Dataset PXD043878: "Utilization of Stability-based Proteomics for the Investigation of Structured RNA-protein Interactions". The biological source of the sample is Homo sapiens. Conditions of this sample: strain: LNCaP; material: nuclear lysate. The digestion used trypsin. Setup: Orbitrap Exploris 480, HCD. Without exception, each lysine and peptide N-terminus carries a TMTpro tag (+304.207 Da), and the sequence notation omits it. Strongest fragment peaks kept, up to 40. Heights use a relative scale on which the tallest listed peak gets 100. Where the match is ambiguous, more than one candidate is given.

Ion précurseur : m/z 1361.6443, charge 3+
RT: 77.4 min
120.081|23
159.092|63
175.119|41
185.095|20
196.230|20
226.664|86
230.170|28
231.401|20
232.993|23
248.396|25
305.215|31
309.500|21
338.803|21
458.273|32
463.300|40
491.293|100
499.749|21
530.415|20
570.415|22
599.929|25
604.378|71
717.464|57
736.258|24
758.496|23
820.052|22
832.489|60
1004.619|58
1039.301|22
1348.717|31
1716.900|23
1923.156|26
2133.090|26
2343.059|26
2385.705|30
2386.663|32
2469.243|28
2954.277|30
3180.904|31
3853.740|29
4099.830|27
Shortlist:
1. WILDTDTFNEWMNEEDYEVNDDKNPVSR: 90%
Modified residues: only the fixed ones; Calculated monoisotopic mass: 4081.9137 Da; Share of listed intensity explained: 45%; Backbone bonds with an ion: 8 of 27; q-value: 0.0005; Taxon: Homo sapiens
Labelled peaks:
120.081|23 "imm(F)"
159.092|63 "imm(W)"
175.119|41 "y1"
185.095|20 "?"
196.230|20 "?"
226.664|86 "?"
230.170|28 "?"
231.401|20 "?"
232.993|23 "?"
248.396|25 "?"
305.215|31 "tag ion"
309.500|21 "?"
338.803|21 "?"
458.273|32 "y4"
463.300|40 "a1"
491.293|100 "b1"
499.749|21 "?"
530.415|20 "?"
570.415|22 "?"
599.929|25 "?"
604.378|71 "b2"
717.464|57 "b3"
736.258|24 "?"
758.496|23 "?"
820.052|22 "?"
832.489|60 "b4"
1004.619|58 "y6"
1039.301|22 "?"
1348.717|31 "y9"
1716.900|23 "?"
1923.156|26 "?"
2133.090|26 "?"
2343.059|26 "?"
2385.705|30 "?"
2386.663|32 "?"
2469.243|28 "?"
2954.277|30 "?"
3180.904|31 "?"
3853.740|29 "?"
4099.830|27 "?"